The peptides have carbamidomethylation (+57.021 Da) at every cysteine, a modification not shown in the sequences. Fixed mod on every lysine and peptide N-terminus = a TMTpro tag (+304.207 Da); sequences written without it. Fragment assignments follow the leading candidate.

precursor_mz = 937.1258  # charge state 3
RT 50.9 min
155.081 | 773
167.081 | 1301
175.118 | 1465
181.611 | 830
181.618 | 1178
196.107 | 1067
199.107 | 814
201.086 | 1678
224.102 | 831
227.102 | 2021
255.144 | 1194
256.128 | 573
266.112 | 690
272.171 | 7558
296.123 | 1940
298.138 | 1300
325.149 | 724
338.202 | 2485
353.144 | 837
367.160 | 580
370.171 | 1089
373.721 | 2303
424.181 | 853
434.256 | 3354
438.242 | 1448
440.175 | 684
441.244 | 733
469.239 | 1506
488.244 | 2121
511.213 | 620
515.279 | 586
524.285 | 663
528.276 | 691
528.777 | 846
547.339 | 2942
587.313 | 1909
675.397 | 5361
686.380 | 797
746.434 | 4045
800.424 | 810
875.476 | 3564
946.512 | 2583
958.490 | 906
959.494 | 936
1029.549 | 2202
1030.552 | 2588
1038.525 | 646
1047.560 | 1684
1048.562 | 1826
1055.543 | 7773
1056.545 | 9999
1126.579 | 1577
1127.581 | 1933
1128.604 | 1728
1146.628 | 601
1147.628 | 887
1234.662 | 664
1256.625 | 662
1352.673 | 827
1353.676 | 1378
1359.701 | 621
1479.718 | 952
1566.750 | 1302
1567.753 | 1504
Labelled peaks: 155.08 is internal PG | 175.12 is y1 | 199.11 is internal PE-CO | 201.09 is internal AE | 227.10 is internal PE | 255.14 is y2-NH3 | 256.13 is internal PGT | 272.17 is y2 | 298.14 is internal PEA | 370.17 is internal PGTN | 434.26 is b1 | 469.24 is internal PGTNV | 488.24 is y4 | 528.28 is y10++ | 528.78 is y10++ M+1 | 547.34 is b2 | 587.31 is y5 | 675.40 is b3 | 686.38 is y6 | 746.43 is b4 | 800.42 is y7 | 875.48 is b5 | 946.51 is b6 | 958.49 is y9 | 959.49 is y9 M+1 | 1029.55 is b7-H2O | 1030.55 is b7-H2O M+1 | 1038.53 is y10-NH3 | 1047.56 is b7 | 1048.56 is b7 M+1 | 1055.54 is y10 | 1056.55 is y10 M+1 | 1126.58 is y11 | 1127.58 is y11 M+1 | 1146.63 is b8 | 1352.67 is y13 | 1359.70 is b11-H3PO4
Putative IDs:
1) ELQAEATVSGS(+79.97)PEAPGTNVVSEPR, more likely than not
2) ELQAEATVS(+79.97)GSPEAPGTNVVSEPR, less likely
Source protein: UBX domain-containing protein 6 (UBXN6, Q9BZV1); Organism: Homo sapiens; Neutral mass: 2808.356 Da

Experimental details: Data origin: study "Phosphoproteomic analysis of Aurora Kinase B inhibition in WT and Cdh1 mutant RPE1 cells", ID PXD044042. Taxonomy: Homo sapiens. Conditions of this sample: strain: RPE1; material: cells; tmt mix: wild type and Cdh1 mutant, barasertib and untreated. The digest was prepared with trypsin. Instrument: Orbitrap Eclipse, HCD.